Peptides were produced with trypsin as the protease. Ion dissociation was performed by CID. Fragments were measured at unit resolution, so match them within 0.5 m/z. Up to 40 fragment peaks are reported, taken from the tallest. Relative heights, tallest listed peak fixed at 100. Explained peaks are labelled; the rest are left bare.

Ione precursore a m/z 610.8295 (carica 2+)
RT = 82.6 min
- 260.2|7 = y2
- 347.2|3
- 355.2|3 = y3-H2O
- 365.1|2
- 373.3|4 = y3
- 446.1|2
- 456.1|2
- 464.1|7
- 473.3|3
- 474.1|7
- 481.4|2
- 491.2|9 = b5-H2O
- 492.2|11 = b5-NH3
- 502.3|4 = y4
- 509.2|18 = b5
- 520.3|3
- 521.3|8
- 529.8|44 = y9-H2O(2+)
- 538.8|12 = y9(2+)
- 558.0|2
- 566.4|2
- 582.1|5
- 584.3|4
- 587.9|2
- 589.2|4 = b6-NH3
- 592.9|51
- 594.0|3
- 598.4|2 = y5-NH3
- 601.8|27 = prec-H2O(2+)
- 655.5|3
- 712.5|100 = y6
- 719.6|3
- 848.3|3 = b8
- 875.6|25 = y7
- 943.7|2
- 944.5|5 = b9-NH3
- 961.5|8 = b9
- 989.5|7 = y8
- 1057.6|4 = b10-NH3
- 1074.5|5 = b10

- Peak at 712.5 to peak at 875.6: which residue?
  The residue matching the gap of 163.1 is tyrosine (Y), residue mass 163.1.

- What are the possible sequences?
  1) GSSNYPIEILK 0.99

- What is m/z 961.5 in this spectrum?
  Ion b9 is the peak at m/z 961.5: the first 9 residues (GSSNYPIEI), charge 1+.

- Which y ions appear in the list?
  y2, y3, y4, y6, y7, y8 and y9.